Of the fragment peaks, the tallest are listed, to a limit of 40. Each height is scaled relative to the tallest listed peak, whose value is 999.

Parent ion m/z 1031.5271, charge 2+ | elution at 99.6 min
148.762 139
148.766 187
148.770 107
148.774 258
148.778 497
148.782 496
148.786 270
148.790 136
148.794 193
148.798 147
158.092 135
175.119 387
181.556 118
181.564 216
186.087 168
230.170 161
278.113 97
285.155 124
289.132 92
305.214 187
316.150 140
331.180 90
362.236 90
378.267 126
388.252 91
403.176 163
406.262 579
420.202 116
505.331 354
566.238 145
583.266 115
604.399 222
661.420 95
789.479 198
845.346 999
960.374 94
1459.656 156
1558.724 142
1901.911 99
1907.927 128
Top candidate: [TMTpro]-TVVGQITVDMMYGGMR
Confidence in the match: 0.99
Calculated mass: 2061.0382 Da; Explained intensity: 55%; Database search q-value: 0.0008; Protein match: Citrate synthase, mitochondrial (CS, O75390); Residues: 58-73; Order taken from the database: I6-V8, G13-M15
Assigned peaks: 175.12 [y1], 420.20 [y4], 583.27 [y5], 845.35 [y7], 960.37 [y8], 406.26 [b1], 505.33 [b2], 604.40 [b3], 661.42 [b4], 789.48 [b5], 158.09 [y1-NH3], 289.13 [y2-NH3], 403.18 [y4-NH3], 566.24 [y5-NH3], 378.27 [a1], 186.09 [internal-GQ], 278.11 [internal-YGG], 285.16 [internal-VGQ], 316.15 [internal-TVD], 305.21 [intact tag]

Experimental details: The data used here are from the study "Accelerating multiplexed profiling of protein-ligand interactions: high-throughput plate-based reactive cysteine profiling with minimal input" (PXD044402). Sample origin: Homo sapiens. Sample details: strain: HEK293T; material: cell lysate; extract: DBIA-labelled cysteine peptides, streptavidin enrichment. Proteolysis: trypsin. The instrument was Orbitrap Eclipse, and the fragmentation method was HCD.